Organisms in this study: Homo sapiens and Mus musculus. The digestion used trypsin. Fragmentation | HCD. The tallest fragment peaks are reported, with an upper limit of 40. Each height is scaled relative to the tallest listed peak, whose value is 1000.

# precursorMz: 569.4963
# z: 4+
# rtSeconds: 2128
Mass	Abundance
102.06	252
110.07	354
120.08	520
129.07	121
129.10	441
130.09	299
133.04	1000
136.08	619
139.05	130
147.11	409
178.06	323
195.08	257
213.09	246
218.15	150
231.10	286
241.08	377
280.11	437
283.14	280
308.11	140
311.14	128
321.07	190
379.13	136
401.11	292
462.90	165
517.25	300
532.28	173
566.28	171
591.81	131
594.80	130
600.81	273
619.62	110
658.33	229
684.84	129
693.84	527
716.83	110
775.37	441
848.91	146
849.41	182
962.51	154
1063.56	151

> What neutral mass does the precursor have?
Computed: 2273.956 Da. Method: (m/z − 1.00728) × 4.

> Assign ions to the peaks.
{"immonium C(cam)": 133.04, "immonium Y": 136.08, "y13++": 693.84, "immonium F": 120.08, "y14++": 775.37, "y1-H2O": 129.10, "internal-C[Carbamidomethyl]F-CO": 280.11, "y1": 147.11, "b2-H2O": 241.08, "immonium H": 110.07, "y14+++": 517.25, "y1-NH3": 130.09, "b3-H2O": 401.11, "a2": 231.10, "internal-FY-CO": 283.14, "y11++": 600.81, "a1": 102.06, "y12++": 658.33, "internal-C[Carbamidomethyl]C[Carbamidomethyl]": 321.07, "y15++ 13C": 849.41, "y10++": 532.28, "y15+++": 566.28, "y13+++": 462.90, "y9": 962.51, "y10": 1063.56, "y2": 218.15, "y15++": 848.91, "internal-C[Carbamidomethyl]F": 308.11, "y11-H2O++": 591.81, "y13-H2O++": 684.84, "internal-FY": 311.14, "y16+++": 619.62}

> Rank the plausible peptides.
EEC[Carbamidomethyl]C[Carbamidomethyl]FYADHTGVVRDSMAK
Confidence: very strong
Other contenders: none